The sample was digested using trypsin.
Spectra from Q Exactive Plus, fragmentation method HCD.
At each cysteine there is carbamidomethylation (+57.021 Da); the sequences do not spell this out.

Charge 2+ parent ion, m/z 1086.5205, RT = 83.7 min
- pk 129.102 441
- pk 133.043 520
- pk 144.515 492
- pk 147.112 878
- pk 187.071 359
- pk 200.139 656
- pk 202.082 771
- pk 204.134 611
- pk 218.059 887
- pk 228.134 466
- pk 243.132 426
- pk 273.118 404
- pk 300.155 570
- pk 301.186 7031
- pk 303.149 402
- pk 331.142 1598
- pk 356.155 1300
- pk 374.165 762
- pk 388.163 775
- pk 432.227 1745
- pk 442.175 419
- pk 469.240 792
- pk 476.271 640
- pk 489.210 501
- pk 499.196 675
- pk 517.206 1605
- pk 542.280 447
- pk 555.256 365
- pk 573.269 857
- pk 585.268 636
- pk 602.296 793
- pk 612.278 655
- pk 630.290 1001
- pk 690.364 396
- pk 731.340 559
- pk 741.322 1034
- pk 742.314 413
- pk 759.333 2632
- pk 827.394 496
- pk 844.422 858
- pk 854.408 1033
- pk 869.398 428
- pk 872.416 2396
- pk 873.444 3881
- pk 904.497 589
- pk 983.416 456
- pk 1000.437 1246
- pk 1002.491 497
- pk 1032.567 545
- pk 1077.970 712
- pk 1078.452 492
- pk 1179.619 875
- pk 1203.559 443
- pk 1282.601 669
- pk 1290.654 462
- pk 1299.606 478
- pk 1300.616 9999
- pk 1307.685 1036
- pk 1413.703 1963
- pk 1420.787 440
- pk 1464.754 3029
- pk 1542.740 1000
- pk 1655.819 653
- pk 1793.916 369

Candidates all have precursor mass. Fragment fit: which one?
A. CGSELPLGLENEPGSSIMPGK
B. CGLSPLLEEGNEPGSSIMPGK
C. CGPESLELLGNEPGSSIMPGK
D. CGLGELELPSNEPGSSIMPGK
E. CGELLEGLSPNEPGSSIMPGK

Option D. Ion types: b and y; matched: 8 for A, 9 for B, 8 for C, 18 for D and 13 for E.

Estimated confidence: high, 99%
Assigned peaks:
mz,ion
1300.616,y13
301.186,y3
873.444,y9
759.333,b7
872.416,b8
1413.703,y14
432.227,y4
517.206,b5
331.142,b3
741.322,b7-H2O
854.408,b8-H2O
630.290,b6
1542.740,y15
218.059,b2
147.112,y1
844.422,a8
573.269,PGSSIM internal
602.296,a6
388.163,b4
202.082,SN internal
499.196,b5-H2O
1282.601,y13-H2O
612.278,b6-H2O
1655.819,y16
204.134,y2
300.155,LGE internal
731.340,a7
133.043,a1
489.210,a5
1002.491,y10
228.134,GLG internal
1203.559,y12
129.102,y1-H2O
243.132,EL internal
303.149,a3
187.071,GE internal